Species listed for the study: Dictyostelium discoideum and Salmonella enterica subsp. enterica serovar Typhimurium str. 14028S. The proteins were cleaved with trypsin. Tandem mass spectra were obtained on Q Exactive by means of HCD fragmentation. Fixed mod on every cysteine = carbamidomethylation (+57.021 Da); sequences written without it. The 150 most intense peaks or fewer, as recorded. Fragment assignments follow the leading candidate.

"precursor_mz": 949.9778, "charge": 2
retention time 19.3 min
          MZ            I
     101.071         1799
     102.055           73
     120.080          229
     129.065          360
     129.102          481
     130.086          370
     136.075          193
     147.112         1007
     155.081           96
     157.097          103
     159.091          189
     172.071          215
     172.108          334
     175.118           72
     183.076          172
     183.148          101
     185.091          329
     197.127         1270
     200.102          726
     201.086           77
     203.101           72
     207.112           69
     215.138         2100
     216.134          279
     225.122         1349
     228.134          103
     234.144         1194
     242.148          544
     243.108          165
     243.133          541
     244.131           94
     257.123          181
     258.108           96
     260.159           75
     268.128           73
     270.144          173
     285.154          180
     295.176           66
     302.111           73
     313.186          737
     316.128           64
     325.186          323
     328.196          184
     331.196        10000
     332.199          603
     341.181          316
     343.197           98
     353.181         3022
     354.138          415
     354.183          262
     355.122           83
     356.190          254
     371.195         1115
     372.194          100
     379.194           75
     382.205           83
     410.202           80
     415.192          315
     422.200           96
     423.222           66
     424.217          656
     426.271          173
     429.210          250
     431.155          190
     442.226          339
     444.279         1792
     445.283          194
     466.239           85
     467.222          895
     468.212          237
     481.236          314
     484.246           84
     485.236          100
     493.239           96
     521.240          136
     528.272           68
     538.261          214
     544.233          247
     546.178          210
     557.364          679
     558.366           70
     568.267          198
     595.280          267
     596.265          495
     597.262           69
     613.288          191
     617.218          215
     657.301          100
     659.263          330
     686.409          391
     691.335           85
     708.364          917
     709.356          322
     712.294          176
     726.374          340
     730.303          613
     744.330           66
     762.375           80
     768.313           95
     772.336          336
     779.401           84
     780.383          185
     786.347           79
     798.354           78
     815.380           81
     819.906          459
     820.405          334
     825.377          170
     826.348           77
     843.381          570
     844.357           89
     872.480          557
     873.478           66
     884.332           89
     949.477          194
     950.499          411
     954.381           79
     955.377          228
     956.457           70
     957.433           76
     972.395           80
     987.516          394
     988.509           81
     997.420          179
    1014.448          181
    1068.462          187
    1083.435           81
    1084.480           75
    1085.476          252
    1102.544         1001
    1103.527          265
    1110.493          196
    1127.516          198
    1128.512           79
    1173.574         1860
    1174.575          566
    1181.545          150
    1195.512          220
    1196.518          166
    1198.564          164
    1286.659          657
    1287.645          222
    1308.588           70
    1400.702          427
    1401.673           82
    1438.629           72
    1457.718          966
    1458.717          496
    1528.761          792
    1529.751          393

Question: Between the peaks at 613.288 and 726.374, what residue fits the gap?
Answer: The gap is 113.086, which matches leucine or isoleucine (L/I), residue mass 113.084.

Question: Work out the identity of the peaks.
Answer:
- 101.071: Q immonium
- 102.055: a1+
- 129.065: AG internal
- 129.102: y1-H2O+
- 130.086: y1-NH3+
- 147.112: y1+
- 157.097: PS-CO internal
- 159.091: W immonium
- 172.071: GN internal
- 172.108: QA-CO internal
- 185.091: PS internal
- 200.102: QA internal
- 215.138: a2+
- 216.134: y2-H2O+
- 225.122: b2-H2O+
- 228.134: NL internal
- 234.144: y2+
- 242.148: IQ internal
- 243.108: AGN internal
- 243.133: b2+
- 257.123: QAG internal
- 285.154: GNL internal
- 302.111: DW internal
- 313.186: y3-H2O+
- 316.128: WE internal
- 331.196: y3+
- 332.199: y3+ M+1
- 343.197: a3+
- 353.181: b3-H2O+
- 354.183: b3-H2O+ M+1
- 356.190: AGNL internal
- 371.195: b3+
- 424.217: b4-H2O+
- 426.271: y4-H2O+
- 429.210: WEL internal
- 431.155: DWE internal
- 442.226: b4+
- 444.279: y4+
- 445.283: y4+ M+1
- 481.236: b5-H2O+
- 546.178: DDWE internal
- 557.364: y5+
- 558.366: y5+ M+1
- 595.280: b6-H2O+
- 596.265: b6-NH3+
- 613.288: b6+
- 686.409: y6+
- 708.364: b7-H2O+
- 709.356: b7-NH3+
- 726.374: b7+
- 779.401: b8-H2O+
- 780.383: b8-NH3+
- 819.906: y15-H2O++
- 820.405: y15-H2O++ M+1
- 872.480: y7+
- 873.478: y7+ M+1
- 987.516: y8+
- 1102.544: y9+
- 1173.574: y10+
- 1174.575: y10+ M+1
- 1286.659: y11+
- 1400.702: y12+
- 1438.629: b13-NH3+
- 1457.718: y13+
- 1458.717: y13+ M+1
- 1528.761: y14+
- 1529.751: y14+ M+1

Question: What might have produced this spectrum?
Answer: EIQAGNLADDWELLPSK
Conf.: 99%